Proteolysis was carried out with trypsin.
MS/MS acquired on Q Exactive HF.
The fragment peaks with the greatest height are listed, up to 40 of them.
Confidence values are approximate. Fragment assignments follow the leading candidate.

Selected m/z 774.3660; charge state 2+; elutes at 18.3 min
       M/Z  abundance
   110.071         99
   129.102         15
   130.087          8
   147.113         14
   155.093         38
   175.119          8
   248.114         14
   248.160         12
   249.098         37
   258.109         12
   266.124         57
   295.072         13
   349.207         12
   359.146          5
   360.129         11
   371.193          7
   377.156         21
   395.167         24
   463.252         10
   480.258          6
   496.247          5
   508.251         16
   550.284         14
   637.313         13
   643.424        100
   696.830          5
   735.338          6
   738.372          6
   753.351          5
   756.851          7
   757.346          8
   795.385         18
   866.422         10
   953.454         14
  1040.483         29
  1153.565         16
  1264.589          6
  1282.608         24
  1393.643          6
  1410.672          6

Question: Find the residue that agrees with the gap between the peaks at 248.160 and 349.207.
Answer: Measured gap 101.047 versus residue mass 101.048: a match to threonine (T).

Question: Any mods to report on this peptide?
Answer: No modifications to list.

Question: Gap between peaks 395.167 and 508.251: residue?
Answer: The peaks are 113.084 apart, matching leucine or isoleucine (L/I) with residue mass 113.084.

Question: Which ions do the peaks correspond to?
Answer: 110.071 (imm(H)) | 266.124 (b2) | 249.098 (b2-NH3) | 1040.483 (y11) | 395.167 (b3) | 1282.608 (y13) | 377.156 (b3-H2O) | 795.385 (y8) | 508.251 (b4) | 1153.565 (y12) | 129.102 (y1-H2O) | 147.113 (y1) | 248.114 (b2-H2O) | 953.454 (y10) | 550.284 (y5) | 637.313 (y6) | 349.207 (y3) | 248.160 (y2) | 258.109 (int. QE) | 866.422 (y9) | 463.252 (y4) | 130.087 (y1-NH3) | 371.193 (int. QEI) | 1264.589 (y13-H2O) | 480.258 (a4) | 738.372 (y7) | 735.338 (b7-H2O) | 1410.672 (y14) | 1393.643 (y14-NH3) | 696.830 (y14-H2O++) | 753.351 (b7)

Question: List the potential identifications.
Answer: HQEISSAGTSSNTTK
Probability: 0.99

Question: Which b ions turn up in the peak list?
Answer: b2, b3, b4 and b7.

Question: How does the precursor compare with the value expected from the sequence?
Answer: The deviation from the calculated m/z of 774.3684 is -3.2 ppm.

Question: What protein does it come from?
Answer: ARS-binding factor 1 (ABF1, P14164), residues 473 to 487.

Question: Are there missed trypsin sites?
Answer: Zero.